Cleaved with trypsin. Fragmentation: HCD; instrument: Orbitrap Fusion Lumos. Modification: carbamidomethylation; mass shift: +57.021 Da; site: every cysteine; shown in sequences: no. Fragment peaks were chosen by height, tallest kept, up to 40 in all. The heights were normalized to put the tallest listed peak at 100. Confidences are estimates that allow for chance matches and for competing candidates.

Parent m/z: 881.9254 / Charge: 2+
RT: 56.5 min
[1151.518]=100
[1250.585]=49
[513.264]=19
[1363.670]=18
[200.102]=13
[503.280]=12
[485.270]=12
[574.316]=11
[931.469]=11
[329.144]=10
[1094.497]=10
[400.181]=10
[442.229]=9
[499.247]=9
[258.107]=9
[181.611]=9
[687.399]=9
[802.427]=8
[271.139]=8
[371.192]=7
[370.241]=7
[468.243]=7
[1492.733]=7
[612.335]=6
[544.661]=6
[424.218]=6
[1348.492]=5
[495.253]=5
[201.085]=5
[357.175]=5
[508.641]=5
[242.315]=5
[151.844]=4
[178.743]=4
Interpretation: AAGAELVGM(diox)EDLADQIK (0.90)
Mods: dioxidation on M9
Molecular formula: C73H123N19O29S
Calculated monoisotopic mass: 1761.8455 Da
Error: -5.2 ppm
Intensity explained: 82%
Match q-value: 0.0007
Residues the ladder does not order: A1-G3, D14-K17
Marked peaks: 200.102 b3+, 201.085 int. AE, 258.107 int. GAE, 271.139 b4+, 329.144 int. AGAE, 357.175 int. DQI, 370.241 y3-H2O+, 371.192 int. GAEL, 400.181 b5+, 485.270 y4-H2O+, 495.253 b6-H2O+, 503.280 y4+, 513.264 b6+, 574.316 y5+, 612.335 b7+, 687.399 y6+, 802.427 y7+, 931.469 y8+, 1094.497 y9+, 1151.518 y10+, 1250.585 y11+, 1363.670 y12+